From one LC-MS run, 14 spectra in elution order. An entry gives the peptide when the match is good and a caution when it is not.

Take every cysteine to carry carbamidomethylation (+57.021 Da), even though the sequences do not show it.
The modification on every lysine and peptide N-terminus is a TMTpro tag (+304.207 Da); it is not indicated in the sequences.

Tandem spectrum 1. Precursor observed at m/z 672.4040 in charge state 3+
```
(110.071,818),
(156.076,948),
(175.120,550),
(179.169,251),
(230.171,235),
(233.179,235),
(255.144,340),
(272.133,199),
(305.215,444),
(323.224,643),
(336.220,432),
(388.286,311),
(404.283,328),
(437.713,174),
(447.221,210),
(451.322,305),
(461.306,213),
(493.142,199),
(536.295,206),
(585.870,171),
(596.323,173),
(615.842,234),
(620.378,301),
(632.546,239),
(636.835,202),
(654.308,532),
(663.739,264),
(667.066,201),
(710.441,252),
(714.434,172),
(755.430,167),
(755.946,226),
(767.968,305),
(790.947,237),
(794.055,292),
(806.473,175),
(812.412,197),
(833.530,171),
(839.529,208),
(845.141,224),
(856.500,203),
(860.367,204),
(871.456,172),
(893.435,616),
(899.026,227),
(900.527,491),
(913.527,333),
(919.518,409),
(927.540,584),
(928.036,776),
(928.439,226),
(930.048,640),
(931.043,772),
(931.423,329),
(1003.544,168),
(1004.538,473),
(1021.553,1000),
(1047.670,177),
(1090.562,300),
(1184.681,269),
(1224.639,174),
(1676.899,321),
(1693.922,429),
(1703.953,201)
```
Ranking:
1) VTGKPISQGGIHGR (likely)
Peak annotations:
1021.553 → y10
110.071 → immonium H
175.120 → y1
1004.538 → y10-17
305.215 → intact tag
404.283 → b1
710.441 → b8^2+
755.946 → y12^2+
806.473 → y13^2+
596.323 → y6
1003.544 → y10-18

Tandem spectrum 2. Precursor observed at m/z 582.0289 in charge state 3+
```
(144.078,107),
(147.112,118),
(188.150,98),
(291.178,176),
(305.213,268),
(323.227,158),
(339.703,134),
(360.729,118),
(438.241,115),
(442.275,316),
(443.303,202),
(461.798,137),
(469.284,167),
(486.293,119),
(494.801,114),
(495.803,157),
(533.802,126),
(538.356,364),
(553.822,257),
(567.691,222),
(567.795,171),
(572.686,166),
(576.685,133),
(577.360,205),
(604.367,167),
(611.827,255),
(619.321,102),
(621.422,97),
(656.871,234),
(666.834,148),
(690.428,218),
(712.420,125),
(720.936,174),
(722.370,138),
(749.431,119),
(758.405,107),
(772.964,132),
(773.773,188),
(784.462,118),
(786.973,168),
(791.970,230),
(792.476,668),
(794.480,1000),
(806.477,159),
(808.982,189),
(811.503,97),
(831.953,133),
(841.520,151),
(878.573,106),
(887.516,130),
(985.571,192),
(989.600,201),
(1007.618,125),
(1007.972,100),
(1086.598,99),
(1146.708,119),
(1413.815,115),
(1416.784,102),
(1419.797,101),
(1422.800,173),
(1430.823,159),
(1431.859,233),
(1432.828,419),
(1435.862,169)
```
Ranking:
1) HRPPITISSK (long shot)
Peak annotations:
792.476 → b4
538.356 → y2
442.275 → b1
305.213 → intact tag
989.600 → b6-17
291.178 → b2-17^2+
339.703 → b3-17^2+
1146.708 → y8
360.729 → y4-18^2+
494.801 → b6-18^2+

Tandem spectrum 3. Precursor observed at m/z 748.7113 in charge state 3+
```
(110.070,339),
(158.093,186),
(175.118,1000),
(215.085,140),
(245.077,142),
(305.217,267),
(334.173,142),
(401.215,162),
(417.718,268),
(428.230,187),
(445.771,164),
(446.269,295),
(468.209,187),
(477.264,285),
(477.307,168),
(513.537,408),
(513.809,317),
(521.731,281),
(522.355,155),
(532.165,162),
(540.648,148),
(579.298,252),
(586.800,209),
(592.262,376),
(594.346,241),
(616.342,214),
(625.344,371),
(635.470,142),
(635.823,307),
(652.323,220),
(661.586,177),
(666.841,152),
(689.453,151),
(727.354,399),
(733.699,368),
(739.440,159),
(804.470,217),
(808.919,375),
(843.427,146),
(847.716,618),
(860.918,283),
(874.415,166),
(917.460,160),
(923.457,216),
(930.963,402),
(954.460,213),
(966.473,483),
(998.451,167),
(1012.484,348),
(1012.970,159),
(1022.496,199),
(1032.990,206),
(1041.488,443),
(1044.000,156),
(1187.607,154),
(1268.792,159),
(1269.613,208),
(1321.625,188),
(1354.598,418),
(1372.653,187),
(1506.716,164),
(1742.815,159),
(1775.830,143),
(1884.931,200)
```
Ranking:
1) ATSLGRPEEEEDELAHR selected as M+1 (near certain)
Calculated mass: 2242.1150 Da | Share of listed intensity explained: 22% | Source protein: Oxygen-dependent coproporphyrinogen-III oxidase, mitochondrial (CPOX, P36551) | Order not shown by the fragments: A1-R6, P7-E9, E10-D12
Peak annotations:
175.118 → y1
966.473 → b15^2+
930.963 → b14^2+
625.344 → y5
110.070 → immonium H
446.269 → b6^2+ iso1
158.093 → y1-17
998.451 → y8
874.415 → b13^2+
445.771 → b6^2+

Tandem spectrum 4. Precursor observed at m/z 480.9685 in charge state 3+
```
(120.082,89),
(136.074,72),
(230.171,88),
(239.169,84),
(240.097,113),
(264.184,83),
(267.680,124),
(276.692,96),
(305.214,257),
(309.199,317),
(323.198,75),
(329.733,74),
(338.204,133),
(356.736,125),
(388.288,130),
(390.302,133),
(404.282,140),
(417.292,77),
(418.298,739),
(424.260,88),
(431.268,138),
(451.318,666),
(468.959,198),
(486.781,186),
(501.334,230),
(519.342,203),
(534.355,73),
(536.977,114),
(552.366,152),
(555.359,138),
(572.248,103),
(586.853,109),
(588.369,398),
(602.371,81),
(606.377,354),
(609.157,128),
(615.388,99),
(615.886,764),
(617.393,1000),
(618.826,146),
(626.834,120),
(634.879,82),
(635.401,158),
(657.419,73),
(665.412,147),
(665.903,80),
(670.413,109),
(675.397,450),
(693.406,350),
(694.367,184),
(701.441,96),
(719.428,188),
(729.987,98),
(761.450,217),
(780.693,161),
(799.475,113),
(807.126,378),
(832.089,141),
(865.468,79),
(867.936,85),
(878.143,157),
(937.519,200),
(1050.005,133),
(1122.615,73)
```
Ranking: no reliable match

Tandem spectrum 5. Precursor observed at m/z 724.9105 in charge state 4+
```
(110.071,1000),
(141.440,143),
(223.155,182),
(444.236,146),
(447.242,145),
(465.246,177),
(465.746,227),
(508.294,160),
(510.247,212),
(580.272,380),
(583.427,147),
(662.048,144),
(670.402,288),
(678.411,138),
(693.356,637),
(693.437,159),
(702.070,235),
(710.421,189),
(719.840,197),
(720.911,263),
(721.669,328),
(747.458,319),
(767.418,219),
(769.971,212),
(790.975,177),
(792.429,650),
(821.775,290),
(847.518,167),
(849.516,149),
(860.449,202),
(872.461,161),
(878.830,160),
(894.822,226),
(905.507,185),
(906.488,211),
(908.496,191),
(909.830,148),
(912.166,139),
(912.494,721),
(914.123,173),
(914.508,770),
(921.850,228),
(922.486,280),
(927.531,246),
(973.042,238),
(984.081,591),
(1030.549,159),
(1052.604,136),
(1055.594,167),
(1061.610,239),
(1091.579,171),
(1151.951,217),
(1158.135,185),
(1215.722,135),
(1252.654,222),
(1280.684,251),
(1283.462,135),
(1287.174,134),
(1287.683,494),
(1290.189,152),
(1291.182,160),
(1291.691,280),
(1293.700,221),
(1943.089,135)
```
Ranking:
1) DCIVHLCISKPERPMK selected as M+1 (near certain)
Calculated mass: 2894.6114 Da | Share of listed intensity explained: 33% | Source protein: cAMP-dependent protein kinase type I-beta regulatory subunit (PRKAR1B, P31321) | Order not shown by the fragments: D1-C2, P11-K16
Peak annotations:
110.071 → immonium H
792.429 → b4
693.356 → b3
984.081 → y11^2+
580.272 → b2
747.458 → y7^2+
927.531 → y10^2+
1061.610 → y6
702.070 → y12^3+
465.746 → b5^2+ iso1
510.247 → internal CIVH
465.246 → b5^2+
790.975 → y8^2+
847.518 → y9^2+
1052.604 → y12^2+

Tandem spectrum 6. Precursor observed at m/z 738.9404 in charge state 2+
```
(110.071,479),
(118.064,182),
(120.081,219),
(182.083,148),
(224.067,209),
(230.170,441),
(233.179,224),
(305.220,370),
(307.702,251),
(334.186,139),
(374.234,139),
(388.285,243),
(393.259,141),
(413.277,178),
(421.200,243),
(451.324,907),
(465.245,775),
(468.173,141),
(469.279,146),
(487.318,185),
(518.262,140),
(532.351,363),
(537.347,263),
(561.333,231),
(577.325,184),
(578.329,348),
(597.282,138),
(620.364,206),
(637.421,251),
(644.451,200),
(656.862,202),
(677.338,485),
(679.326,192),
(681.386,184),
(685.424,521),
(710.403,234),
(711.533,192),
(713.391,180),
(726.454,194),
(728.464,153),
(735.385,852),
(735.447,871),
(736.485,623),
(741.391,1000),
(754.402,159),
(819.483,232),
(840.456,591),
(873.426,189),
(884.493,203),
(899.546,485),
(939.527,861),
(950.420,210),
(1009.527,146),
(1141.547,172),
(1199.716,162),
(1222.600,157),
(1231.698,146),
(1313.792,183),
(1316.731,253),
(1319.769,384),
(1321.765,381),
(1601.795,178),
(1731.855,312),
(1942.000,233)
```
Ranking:
1) CLYVVSK (near certain)
Calculated mass: 1475.8667 Da | Share of listed intensity explained: 31% | Source protein: Carnitine O-palmitoyltransferase 1, liver isoform (CPT1A, P50416) | Order not shown by the fragments: none
Peak annotations:
741.391 → b3
451.324 → y1
939.527 → b5
465.245 → b1
736.485 → y4
840.456 → b4
899.546 → y5
578.329 → b2
637.421 → y3
713.391 → a3

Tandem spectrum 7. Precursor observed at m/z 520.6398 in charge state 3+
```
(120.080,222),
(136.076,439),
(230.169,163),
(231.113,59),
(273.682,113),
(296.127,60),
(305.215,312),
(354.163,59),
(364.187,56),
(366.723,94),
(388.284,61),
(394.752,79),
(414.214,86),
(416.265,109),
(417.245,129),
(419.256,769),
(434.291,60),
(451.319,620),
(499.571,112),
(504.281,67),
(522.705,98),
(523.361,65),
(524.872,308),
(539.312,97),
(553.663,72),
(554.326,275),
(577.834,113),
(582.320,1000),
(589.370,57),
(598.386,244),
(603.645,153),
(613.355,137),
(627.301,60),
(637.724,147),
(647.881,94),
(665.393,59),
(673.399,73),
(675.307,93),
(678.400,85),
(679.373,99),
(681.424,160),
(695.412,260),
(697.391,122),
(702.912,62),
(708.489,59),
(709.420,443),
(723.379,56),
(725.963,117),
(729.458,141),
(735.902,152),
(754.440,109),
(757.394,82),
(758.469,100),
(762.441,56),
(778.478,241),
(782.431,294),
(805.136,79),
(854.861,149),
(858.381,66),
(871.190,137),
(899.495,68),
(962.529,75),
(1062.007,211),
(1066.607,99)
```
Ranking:
1) NYLSPT[Dehydrated]FK (very likely)
Calculated mass: 1558.9005 Da | Share of listed intensity explained: 50% | Order not shown by the fragments: none
Peak annotations:
582.320 → b2
419.256 → b1
451.319 → y1
136.076 → immonium Y
305.215 → intact tag
782.431 → b4
554.326 → a2
695.412 → b3
598.386 → y2
778.478 → y4
120.080 → immonium F
681.424 → y3
754.440 → a4
962.529 → b6
434.291 → y1-17
231.113 → internal T[Dehydrated]F
364.187 → internal YLS

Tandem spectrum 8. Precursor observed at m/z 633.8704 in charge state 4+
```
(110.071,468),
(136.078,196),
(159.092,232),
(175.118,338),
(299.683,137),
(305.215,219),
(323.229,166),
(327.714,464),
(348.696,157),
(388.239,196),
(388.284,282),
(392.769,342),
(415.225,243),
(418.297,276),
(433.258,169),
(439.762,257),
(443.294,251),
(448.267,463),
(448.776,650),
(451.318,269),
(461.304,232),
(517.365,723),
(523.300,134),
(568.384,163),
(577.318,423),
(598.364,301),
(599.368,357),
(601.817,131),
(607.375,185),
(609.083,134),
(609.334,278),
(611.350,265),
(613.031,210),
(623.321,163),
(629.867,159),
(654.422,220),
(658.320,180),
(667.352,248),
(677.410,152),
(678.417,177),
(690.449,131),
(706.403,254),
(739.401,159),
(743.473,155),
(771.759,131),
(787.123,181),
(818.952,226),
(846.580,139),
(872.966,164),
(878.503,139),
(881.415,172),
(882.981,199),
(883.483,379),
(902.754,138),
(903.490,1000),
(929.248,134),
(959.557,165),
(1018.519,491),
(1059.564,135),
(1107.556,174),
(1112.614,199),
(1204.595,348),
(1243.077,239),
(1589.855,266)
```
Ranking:
1) LVHLQKWDGQETTLVR selected as M+1 (near certain)
Calculated mass: 2530.4517 Da | Share of listed intensity explained: 37% | Source protein: Fatty acid-binding protein, heart (FABP3, P05413) | Order not shown by the fragments: G9-V15
Peak annotations:
903.490 → y8
517.365 → b2
1018.519 → y9
110.071 → immonium H
327.714 → b3^2+
883.483 → y12^2+ iso1
1204.595 → y10
175.118 → y1
418.297 → b1
443.294 → b6^3+
415.225 → y7-17^2+
159.092 → immonium W
818.952 → y11^2+
654.422 → b3
305.215 → intact tag
882.981 → y12^2+

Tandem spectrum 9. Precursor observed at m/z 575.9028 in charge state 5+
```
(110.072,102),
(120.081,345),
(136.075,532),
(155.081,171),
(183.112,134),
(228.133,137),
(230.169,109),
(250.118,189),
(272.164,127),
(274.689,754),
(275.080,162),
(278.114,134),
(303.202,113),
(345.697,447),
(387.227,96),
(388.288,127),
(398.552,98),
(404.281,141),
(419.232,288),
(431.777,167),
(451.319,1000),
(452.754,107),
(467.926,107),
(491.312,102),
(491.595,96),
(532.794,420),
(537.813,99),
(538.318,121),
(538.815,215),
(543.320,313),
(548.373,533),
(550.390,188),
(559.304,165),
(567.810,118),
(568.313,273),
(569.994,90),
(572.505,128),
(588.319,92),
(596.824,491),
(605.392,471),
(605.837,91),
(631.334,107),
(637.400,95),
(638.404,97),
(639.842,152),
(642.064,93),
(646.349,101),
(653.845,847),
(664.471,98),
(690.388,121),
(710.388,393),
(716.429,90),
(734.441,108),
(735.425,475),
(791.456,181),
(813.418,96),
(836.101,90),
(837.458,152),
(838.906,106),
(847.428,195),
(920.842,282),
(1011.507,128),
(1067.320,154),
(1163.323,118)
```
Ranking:
1) THFFLNAGNLCNLNYGEGPK selected as M+1 (near certain)
Calculated mass: 2873.4780 Da | Share of listed intensity explained: 68% | Source protein: Sorting and assembly machinery component 50 homolog (SAMM50, Q9Y512) | Order not shown by the fragments: T1-H2, L5-N6, C11-N12, L13-Y15
Peak annotations:
451.319 → y1
653.845 → b9^2+
274.689 → y2^2+
548.373 → y2
136.075 → immonium Y
596.824 → b8^2+
605.392 → y3
345.697 → b3^2+
532.794 → b6^2+
710.388 → b10^2+
120.081 → immonium F
543.320 → b2
419.232 → b4^2+
568.313 → b7^2+
847.428 → b12^2+
250.118 → internal NY-28
791.456 → y5
155.081 → internal GP
559.304 → b7-18^2+
275.080 → internal CN
837.458 → b4
228.133 → internal LN
278.114 → internal NY
272.164 → b2^2+
690.388 → b3
303.202 → y3^2+
734.441 → y4
838.906 → b12-17^2+
110.072 → immonium H
387.227 → y5-18^2+
716.429 → y4-18

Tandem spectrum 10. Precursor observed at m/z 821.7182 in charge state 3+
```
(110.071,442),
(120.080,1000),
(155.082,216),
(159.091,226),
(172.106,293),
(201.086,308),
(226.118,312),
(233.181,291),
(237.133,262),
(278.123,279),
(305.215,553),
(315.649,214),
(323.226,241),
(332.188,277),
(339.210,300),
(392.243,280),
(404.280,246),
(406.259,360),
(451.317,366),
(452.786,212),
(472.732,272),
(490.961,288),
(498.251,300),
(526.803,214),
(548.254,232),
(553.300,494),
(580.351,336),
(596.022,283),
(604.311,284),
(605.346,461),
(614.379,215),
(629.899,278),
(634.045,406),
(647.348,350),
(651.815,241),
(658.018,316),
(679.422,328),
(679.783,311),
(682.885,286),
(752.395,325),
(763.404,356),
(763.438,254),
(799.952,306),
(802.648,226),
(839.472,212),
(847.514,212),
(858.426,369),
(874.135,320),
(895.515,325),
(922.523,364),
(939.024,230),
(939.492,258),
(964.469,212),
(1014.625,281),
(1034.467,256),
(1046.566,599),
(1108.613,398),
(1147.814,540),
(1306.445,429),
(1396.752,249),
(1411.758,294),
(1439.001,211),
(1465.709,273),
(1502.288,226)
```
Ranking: none found

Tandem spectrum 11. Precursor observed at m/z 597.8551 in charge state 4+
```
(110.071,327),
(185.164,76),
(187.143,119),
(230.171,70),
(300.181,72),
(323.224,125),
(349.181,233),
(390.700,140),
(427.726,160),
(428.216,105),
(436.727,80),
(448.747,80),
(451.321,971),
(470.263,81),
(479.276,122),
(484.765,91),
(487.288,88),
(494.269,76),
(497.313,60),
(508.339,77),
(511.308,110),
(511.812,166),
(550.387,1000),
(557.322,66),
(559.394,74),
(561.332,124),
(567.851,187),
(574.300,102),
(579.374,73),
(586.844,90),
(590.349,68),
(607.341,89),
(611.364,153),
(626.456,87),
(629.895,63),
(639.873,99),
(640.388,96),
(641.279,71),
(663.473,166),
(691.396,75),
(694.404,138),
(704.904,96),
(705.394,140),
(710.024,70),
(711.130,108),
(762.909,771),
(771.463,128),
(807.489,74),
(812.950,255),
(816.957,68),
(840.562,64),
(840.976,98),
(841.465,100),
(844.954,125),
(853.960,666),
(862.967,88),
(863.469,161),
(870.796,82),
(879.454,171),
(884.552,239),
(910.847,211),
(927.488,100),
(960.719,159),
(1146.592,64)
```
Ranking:
1) NAAPILHLSGMDVTIVK selected as M+1 (near certain)
Calculated mass: 2386.3903 Da | Share of listed intensity explained: 53% | Source protein: Acylglycerol kinase, mitochondrial (AGK, Q53H12) | Order not shown by the fragments: N1-A3, P4-I5, V13-T14
Peak annotations:
550.387 → y2
451.321 → y1
762.909 → b12^2+
853.960 → b14-18^2+
110.071 → immonium H
884.552 → b6
567.851 → b8^2+
511.812 → b7^2+ iso1
663.473 → y3
863.469 → b14^2+ iso1
611.364 → b9^2+
705.394 → b11^2+
771.463 → b5
561.332 → b3
511.308 → b7^2+
639.873 → b10^2+
862.967 → b14^2+

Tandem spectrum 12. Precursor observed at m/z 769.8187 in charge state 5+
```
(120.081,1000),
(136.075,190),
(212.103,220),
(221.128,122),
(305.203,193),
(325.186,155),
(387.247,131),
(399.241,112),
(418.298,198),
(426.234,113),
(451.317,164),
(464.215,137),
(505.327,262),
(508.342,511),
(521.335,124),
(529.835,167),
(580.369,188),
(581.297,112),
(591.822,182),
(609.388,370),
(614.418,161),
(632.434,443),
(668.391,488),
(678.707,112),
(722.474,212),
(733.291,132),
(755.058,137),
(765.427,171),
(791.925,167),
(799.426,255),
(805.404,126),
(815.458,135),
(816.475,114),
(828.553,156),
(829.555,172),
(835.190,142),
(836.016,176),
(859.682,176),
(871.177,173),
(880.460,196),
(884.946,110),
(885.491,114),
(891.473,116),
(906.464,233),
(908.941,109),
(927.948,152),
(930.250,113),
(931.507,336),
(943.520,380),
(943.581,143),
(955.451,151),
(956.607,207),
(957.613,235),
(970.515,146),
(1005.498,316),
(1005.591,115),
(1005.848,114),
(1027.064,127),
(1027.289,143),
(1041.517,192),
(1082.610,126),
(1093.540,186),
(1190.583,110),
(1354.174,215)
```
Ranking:
1) SIYFQPPSFYVSAQDLPHIENGGVAVLTGK selected as M+2 (very likely)
2) SIYFQPPSFYVSAQDLPHIEN[Deamidated]GGVAVLTGK selected as M+1 (long shot)
Calculated mass: 3842.0540 Da | Share of listed intensity explained: 31% | Source protein: Apoptosis-inducing factor 1, mitochondrial (AIFM1, O95831) | Order not shown by the fragments: S1-I2, P6-V26
Peak annotations, taking the likeliest candidate:
120.081 → immonium F
508.342 → y2
668.391 → b3
943.520 → b5
609.388 → y3
505.327 → b2
722.474 → y4
305.203 → y3^2+
136.075 → immonium Y
451.317 → y1
815.458 → b4

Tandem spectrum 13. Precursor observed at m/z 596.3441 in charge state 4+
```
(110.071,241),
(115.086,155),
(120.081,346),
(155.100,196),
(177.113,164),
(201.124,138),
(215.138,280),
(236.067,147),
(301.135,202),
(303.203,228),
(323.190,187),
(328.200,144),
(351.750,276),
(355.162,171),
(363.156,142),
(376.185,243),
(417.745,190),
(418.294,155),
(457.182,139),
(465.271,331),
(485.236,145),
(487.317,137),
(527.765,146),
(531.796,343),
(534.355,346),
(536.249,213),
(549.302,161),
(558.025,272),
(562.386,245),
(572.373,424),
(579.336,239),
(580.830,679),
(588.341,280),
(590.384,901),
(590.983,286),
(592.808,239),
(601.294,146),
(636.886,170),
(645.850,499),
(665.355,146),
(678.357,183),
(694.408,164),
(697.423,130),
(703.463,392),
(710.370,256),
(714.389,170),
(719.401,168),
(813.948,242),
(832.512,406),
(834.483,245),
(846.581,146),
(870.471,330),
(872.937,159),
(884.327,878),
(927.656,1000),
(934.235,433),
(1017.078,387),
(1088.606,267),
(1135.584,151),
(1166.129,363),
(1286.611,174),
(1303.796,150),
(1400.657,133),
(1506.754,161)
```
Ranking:
1) LTAIELFDILDHYT[Dehydrated]K (very likely)
Calculated mass: 2381.3492 Da | Share of listed intensity explained: 35% | Source protein: 2-hydroxyacylsphingosine 1-beta-galactosyltransferase (UGT8, Q16880) | Order not shown by the fragments: T2-A3, L10-D11, T14-K15
Peak annotations:
590.384 → b3
645.850 → y8^2+
572.373 → b3-18
832.512 → b5
703.463 → b4
120.081 → immonium F
534.355 → y2
531.796 → y6^2+
588.341 → y7^2+
710.370 → y9-18^2+
834.483 → y4
562.386 → a3
376.185 → internal LFD
110.071 → immonium H
579.336 → y7-18^2+
417.745 → y4^2+
719.401 → y9^2+
418.294 → b1
697.423 → y3

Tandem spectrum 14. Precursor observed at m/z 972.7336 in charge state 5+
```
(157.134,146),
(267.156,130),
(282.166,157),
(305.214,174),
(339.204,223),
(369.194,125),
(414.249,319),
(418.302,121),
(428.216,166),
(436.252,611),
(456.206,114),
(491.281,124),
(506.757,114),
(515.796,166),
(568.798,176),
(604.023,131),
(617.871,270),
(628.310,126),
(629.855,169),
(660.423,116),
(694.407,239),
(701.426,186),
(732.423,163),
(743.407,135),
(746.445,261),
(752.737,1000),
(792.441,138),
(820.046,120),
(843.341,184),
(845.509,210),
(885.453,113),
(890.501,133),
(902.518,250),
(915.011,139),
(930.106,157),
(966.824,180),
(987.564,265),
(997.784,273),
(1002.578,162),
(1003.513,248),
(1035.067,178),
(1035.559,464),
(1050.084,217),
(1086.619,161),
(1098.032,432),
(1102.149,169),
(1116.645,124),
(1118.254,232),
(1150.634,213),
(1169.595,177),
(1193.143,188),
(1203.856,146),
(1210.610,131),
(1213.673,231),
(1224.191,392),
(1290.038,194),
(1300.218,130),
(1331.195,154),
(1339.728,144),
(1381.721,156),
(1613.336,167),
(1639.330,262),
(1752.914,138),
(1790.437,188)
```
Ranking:
1) GEQLLGAGEVFAIGPLQLYAVTEQLQQGKPTCASGDAK selected as M+2 (toss-up)
Peak annotations:
1035.559 → y14^2+ iso1
902.518 → b6
694.407 → y4
845.509 → b5
1035.067 → y14^2+
305.214 → intact tag
732.423 → b4
1210.610 → y9
491.281 → b2
506.757 → y7^2+

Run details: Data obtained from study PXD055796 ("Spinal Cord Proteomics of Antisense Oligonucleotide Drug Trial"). The sample under study is from Homo sapiens. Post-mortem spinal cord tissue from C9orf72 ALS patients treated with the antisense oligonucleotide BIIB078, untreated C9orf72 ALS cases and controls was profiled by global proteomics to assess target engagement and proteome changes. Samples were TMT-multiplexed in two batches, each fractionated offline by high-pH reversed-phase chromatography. Sample details: run type: fraction series; material: spinal cord tissue; extract: high-pH reversed-phase peptide fraction; fraction: 24. Digestion: trypsin. Measured on Orbitrap Astral (HCD).